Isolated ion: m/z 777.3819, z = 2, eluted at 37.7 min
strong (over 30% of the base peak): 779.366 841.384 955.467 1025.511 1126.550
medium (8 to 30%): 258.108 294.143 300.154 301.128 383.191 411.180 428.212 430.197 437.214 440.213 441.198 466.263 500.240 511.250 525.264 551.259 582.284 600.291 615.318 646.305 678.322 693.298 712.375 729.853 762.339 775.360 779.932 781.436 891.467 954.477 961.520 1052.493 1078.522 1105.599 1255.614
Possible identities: {"VAEGATALYM[Oxidation]DQLR": "very likely"}
PTMs: oxidation on M10; Theoretical neutral mass: 1552.7555 Da; Explained intensity: 34%; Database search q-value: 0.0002; Neutral mass: 1552.749 Da; Order not fixed by the main ion series: V1-E3, G4-A5, M10-R14
Assigned peaks: 258.108 [int(AEG)]; 300.154 [b3]; 428.212 [b5]; 511.250 [b6-H2O]; 582.284 [b7-H2O]; 600.291 [b7]; 678.322 [y5]; 841.384 [y6]; 954.477 [y7]; 1025.511 [y8]; 1126.550 [y9]

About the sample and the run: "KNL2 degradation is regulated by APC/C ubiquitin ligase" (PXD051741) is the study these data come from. Taxonomy: Arabidopsis thaliana. The digestion used trypsin. The instrument used was maXis.